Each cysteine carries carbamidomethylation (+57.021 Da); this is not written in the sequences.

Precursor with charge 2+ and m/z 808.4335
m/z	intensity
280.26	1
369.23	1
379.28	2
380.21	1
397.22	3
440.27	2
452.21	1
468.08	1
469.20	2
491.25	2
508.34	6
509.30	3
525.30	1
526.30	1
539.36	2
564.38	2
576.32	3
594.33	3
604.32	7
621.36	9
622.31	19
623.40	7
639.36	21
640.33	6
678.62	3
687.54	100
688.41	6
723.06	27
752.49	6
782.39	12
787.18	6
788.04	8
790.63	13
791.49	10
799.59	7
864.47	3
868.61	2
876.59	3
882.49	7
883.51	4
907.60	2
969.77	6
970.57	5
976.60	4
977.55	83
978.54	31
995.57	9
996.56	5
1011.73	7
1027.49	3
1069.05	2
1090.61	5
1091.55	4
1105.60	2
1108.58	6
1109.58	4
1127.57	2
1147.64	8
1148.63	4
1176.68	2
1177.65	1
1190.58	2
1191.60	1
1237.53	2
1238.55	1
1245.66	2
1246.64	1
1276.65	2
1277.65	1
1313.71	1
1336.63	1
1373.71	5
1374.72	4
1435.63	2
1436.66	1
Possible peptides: {"GNAPEGLPQLMEVVR[+6.0201]": "99%"}
Error: +1.8 ppm; Protein: CCR4-NOT transcription complex subunit 1 (CNOT1, A5YKK6); Residues: 1800-1814; Taxon: Homo sapiens; Neutral mass: 1614.852 Da
Peak assignments:
280.26	y2
379.28	y3
452.21	b5-NH3
621.36	b7-H2O or y5-H2O
622.31	b7-NH3 or y5-NH3
639.36	y5 or b7
687.54	y12(2+)
723.06	y13(2+)
752.49	y6
799.59	parent-H2O(2+)
864.47	b9
977.55	y8
978.54	y8 M+1
1108.58	b11
1109.58	b11 M+1
1147.64	y10
1148.63	y10 M+1
1336.63	b13
1373.71	y12
1374.72	y12 M+1
1435.63	b14
1436.66	b14 M+1

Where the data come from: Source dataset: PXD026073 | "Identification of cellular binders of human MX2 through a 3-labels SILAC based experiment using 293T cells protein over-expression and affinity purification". Taxonomy: Homo sapiens. Sample details: strain: 293T; material: cell lysate; extract: streptavidin affinity purification. The protein sample was treated with trypsin for digestion. Spectra were acquired on LTQ Orbitrap Velos. Low-resolution MS/MS; allow 0.5 m/z on fragment masses.